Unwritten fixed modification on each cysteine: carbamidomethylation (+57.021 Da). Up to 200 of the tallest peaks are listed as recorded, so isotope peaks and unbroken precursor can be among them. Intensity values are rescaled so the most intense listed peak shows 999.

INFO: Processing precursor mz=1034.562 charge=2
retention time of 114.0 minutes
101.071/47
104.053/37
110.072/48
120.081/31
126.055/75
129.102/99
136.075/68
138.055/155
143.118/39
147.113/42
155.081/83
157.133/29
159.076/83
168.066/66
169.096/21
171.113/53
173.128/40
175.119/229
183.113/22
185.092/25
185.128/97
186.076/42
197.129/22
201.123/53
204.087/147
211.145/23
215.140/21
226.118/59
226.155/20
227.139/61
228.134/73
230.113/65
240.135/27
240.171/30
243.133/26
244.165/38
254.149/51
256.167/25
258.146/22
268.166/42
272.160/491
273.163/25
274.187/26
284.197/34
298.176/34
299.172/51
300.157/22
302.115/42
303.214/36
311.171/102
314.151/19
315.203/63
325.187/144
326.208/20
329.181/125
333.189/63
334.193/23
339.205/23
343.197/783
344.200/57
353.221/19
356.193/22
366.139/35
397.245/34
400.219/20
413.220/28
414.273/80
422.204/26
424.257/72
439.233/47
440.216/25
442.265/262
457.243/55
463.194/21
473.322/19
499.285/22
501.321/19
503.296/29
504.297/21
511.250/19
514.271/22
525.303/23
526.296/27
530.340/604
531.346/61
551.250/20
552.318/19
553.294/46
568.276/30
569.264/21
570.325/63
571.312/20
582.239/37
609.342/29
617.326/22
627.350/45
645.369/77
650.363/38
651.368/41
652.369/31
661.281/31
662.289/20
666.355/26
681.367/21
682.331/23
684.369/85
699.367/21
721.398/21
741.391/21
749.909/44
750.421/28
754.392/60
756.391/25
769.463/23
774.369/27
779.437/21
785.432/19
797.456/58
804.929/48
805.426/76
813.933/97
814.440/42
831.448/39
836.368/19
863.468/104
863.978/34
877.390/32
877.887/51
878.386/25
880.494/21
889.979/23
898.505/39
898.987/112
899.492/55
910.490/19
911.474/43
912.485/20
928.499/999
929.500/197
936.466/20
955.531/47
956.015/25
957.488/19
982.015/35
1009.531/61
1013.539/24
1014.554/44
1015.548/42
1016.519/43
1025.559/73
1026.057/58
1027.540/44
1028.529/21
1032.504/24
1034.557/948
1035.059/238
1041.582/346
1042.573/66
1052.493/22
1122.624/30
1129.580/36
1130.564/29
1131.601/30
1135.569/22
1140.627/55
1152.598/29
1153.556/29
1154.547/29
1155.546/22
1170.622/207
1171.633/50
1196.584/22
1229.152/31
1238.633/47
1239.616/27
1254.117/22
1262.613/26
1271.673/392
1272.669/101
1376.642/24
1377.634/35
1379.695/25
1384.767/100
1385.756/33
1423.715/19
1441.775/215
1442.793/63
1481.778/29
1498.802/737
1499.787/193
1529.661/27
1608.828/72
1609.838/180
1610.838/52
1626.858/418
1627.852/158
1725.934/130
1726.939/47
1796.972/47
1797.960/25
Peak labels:
m/z 928.499: y_8+
m/z 1034.557: precursor++
m/z 343.197: b_4+
m/z 1498.802: y_14+
m/z 530.340: y_5+
m/z 272.160: b_3+
m/z 1626.858: y_15+
m/z 1271.673: y_11+
m/z 1041.582: y_9+
m/z 442.265: b_5+
m/z 1035.059: precursor++ 13C
m/z 175.119: y_1+
m/z 1441.775: y_13+
m/z 1170.622: y_10+
m/z 929.500: y_8+ 13C
m/z 1609.838: y_15-NH3+
m/z 1627.852: y_15+ 13C
m/z 325.187: b_4-H2O+
m/z 1725.934: y_16+
m/z 329.181: internal GGLT
m/z 898.987: y_17++
m/z 863.468: y_16++
m/z 1272.669: y_11+ 13C
m/z 1384.767: y_12+
m/z 185.128: internal AI
m/z 813.933: y_15++
m/z 684.369: b_8+
m/z 159.076: b_2+
m/z 414.273: a_5+
m/z 645.369: y_6+
m/z 805.426: y_15-NH3++
m/z 228.134: internal VQ
m/z 1025.559: precursor-H2O++
m/z 424.257: b_5-H2O+
m/z 570.325: b_6+
m/z 315.203: a_4+
m/z 531.346: y_5+ 13C
m/z 1009.531: b_11-H2O+
m/z 1026.057: precursor-H2O++ 13C
m/z 797.456: b_9+
m/z 344.200: b_4+ 13C
m/z 899.492: y_17++ 13C
m/z 1140.627: b_12+
m/z 171.113: internal AV
m/z 1610.838: y_15-NH3+ 13C
m/z 299.172: internal AVQ
m/z 254.149: b_3-H2O+
m/z 1171.633: y_10+ 13C
m/z 804.929: y_15-H2O++
m/z 101.071: Imm-Q
m/z 955.531: y_18++
m/z 1726.939: y_16+ 13C
m/z 1796.972: y_17+
m/z 553.294: b_6-NH3+
m/z 627.350: b_7+
m/z 1027.540: b_11+
m/z 749.909: y_14++
m/z 911.474: y_8-NH3+
m/z 814.440: y_15++ 13C
m/z 302.115: internal WD
m/z 898.505: b_10+
m/z 143.118: internal AV-CO
m/z 831.448: y_7+
m/z 244.165: a_3+
m/z 303.214: y_2+
m/z 284.197: internal IAV
m/z 1122.624: b_12-H2O+
m/z 609.342: b_7-H2O+
m/z 157.133: internal AI-CO
m/z 1481.778: y_14-NH3+
m/z 243.133: internal EL
m/z 666.355: b_8-H2O+
m/z 256.167: internal AIA
m/z 1797.960: y_17+ 13C
m/z 273.163: b_3+ 13C
m/z 211.145: internal LP
m/z 889.979: y_17-H2O++
m/z 356.193: internal AVQG
m/z 197.129: internal LT-H2O
m/z 215.140: internal LT
m/z 741.391: y_14-NH3++
m/z 880.494: b_10-H2O+
m/z 779.437: b_9-H2O+
m/z 721.398: y_13++
m/z 912.485: y_8-NH3+ 13C
m/z 473.322: y_4+
m/z 910.490: y_8-H2O+
m/z 552.318: b_6-H2O+
Possible identities:
  SAIAVQGGLTELPWDGGLKR | confident
Molecular formula: C92H150N26O28 | Bond coverage: 17 of 19 | Protein: Glycerol-3-phosphate acyltransferase 3 (Gpat3, Q8C0N2) | Residues: 389-408 | Species: Mus musculus | Residues the ladder does not order: S1-A2, G17-L18

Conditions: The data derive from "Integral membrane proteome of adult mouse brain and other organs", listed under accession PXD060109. The analysed material came from Mus musculus. Sample details: genotype: wild type; material: intestine; extract: integral membrane fraction (carbonate-extracted); time: adult. Proteolysis: trypsin.